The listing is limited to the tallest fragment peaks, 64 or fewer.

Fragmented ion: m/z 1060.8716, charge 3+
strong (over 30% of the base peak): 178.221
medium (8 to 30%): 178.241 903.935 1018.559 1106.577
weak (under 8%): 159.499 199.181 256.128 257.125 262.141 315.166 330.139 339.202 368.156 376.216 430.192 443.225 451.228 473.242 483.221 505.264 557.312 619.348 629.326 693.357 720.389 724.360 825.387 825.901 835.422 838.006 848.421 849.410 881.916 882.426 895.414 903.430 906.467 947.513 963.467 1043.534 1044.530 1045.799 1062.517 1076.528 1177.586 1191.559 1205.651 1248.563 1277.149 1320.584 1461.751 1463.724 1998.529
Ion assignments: y8 (720.389), y9 +W (906.467), y11 +SL (1106.577), y12 +V (1205.651), b2 +(+57.02)-TP (256.128), b4 +SS (430.192), b6 +AK (629.326), b6++ (315.166), b13 (1463.724), b5-H2O (483.221), b10-NH3 (1062.517)
Proposed sequence: (+57.02)-TPSSAKPPQQQQQQQQQVSLWSSASAAVK (35%) / none of these (65%)
Observed mass: 3179.593 Da

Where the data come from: The sample comes from Arabidopsis thaliana. Sample conditions: strain: Col-0; method: IP-MS, 140 min gradient, Orbitrap. Digestion enzyme: trypsin. Fragmentation type: HCD.